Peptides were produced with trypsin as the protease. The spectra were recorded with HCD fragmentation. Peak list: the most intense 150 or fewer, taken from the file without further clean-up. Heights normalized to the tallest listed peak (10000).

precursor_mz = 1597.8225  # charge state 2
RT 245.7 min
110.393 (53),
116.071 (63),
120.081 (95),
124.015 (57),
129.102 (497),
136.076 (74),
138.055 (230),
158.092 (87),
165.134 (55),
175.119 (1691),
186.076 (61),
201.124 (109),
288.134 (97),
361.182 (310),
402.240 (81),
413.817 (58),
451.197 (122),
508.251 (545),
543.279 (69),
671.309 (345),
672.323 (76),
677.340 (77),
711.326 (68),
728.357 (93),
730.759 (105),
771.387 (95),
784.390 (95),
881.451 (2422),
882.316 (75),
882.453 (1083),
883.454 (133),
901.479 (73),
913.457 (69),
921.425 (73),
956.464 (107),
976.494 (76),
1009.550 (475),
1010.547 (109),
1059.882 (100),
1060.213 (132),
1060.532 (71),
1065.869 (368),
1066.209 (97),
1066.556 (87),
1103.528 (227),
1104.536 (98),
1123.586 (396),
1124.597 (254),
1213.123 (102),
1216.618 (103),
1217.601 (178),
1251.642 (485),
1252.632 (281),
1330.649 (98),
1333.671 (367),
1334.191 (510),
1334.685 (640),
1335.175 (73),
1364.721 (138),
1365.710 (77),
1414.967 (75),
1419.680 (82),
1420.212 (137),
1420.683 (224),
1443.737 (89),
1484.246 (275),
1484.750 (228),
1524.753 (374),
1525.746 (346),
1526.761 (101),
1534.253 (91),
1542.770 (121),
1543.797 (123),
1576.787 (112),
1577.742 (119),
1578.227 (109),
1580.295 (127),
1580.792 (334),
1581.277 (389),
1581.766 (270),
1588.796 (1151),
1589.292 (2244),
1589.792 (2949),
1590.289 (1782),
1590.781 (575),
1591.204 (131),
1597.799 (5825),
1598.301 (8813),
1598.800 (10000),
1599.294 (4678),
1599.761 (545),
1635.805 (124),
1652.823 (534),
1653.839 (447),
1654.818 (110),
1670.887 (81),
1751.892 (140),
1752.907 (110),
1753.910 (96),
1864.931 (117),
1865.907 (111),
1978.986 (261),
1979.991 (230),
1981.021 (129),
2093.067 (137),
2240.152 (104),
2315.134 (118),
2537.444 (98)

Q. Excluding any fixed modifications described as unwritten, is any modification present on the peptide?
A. Yes. Modification(s): carbamidomethylation on C16.

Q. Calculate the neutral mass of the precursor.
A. Using (m/z − 1.00728) × 2, the mass is 3193.630 Da.

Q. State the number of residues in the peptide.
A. 27 residues.

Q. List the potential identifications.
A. {"EVKGDLENAFLNLVQC[Carbamidomethyl]IQNKPLYFADR": "99%"}

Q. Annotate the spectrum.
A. [(175.12, "y1"), (361.18, "y3"), (508.25, "y4"), (671.31, "y5"), (784.39, "y6"), (881.45, "y7"), (1009.55, "y8"), (1123.59, "y9"), (1251.64, "y10"), (1364.72, "y11"), (1524.75, "y12"), (1652.82, "y13"), (1751.89, "y14"), (1864.93, "y15"), (1978.99, "y16"), (1333.67, "y22++"), (771.39, "b7"), (956.46, "b9"), (1103.53, "b10"), (1216.62, "b11"), (1330.65, "b12"), (1443.74, "b13"), (1670.89, "b15"), (158.09, "y1-NH3"), (1635.81, "y13-NH3"), (201.12, "a2"), (1588.80, "parent-H2O++"), (120.08, "imm. F"), (136.08, "imm. Y"), (882.45, "y7 M+1"), (883.45, "y7 M+2"), (1010.55, "y8 M+1"), (1104.54, "b10 M+1"), (1124.60, "y9 M+1"), (1525.75, "y12 M+1"), (1526.76, "y12 M+2"), (1589.29, "parent-H2O++ M+1"), (1589.79, "parent-H2O++ M+2"), (1590.29, "parent-H2O++ M+3"), (1653.84, "y13 M+1"), (1752.91, "y14 M+1"), (1753.91, "y14 M+2"), (1979.99, "y16 M+1")]

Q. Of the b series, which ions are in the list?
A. b7, b9, b10, b11, b12, b13 and b15.